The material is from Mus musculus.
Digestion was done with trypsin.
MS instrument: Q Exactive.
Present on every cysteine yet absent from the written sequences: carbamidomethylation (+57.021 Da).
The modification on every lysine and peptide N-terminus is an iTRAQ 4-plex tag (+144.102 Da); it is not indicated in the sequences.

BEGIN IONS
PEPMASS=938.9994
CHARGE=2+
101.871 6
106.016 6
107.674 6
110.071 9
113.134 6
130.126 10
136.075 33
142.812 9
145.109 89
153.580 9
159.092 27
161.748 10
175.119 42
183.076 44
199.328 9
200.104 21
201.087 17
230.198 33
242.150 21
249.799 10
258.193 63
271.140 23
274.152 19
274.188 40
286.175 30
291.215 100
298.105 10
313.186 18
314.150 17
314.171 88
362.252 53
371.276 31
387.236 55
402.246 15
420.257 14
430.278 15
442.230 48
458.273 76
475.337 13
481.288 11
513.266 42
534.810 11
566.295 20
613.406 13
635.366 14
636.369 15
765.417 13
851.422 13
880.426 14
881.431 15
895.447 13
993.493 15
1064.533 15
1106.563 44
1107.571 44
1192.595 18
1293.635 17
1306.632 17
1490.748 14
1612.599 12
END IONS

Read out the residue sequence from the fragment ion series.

The precursor, m/z 938.9994 with charge state 2+, has neutral mass 1875.984 Da.

y ladder, read from the C-terminal end, beginning with water plus a proton (19.018):
y1 175.119: +156.101 = R
y2 274.188: +99.069 = V
y4 566.295: +292.107 = possibly E + Y
y? 880.426: +314.131 = possibly Q + W
y? 993.493: +113.067 = L/I
y? 1064.533: +71.040 = A
y? 1192.595: +128.062 = Q
y? 1306.632: +114.037 = N
y? 1490.748: +184.116 = possibly A + L/I
Subtracting the last y ion from MH+: 386.24 = possibly E + L/I, after taking off the terminal +144.10

b-ion series, N-terminus onward, starting at 1.007 (a proton):
b1 258.193: +257.186 = L/I with the terminal +144.10
b2 387.236: +129.043 = E
b3 458.273: +71.037 = A

Between the cleavages of b 458.273 and y 1306.632, by the precursor mass: 113.09 = L/I

Putting the steps together: LEALNQAL[gap 314.131][gap 292.107]VR. This is not a full sequence. L = Leu or Ile.

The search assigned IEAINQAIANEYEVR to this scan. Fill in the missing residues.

Gap 314.131 -> ANE (314.123)
Gap 292.107 -> YE (292.106)
The peptide's calculated mass is 1875.981 Da.

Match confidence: 0.99
Explained peaks: 136.075 Imm-Y | 145.109 cleaved tag | 175.119 y(1)+ | 230.198 a(1)+ | 258.193 b(1)+ | 274.188 y(2)+ | 313.186 internal QAI | 314.171 internal EAI | 387.236 b(2)+ | 430.278 a(3)+ | 458.273 b(3)+ | 566.295 y(4)+ | 880.426 y(7)+ | 881.431 y(7)+ M+1 | 993.493 y(8)+ | 1064.533 y(9)+ | 1192.595 y(10)+ | 1306.632 y(11)+ | 1490.748 y(13)+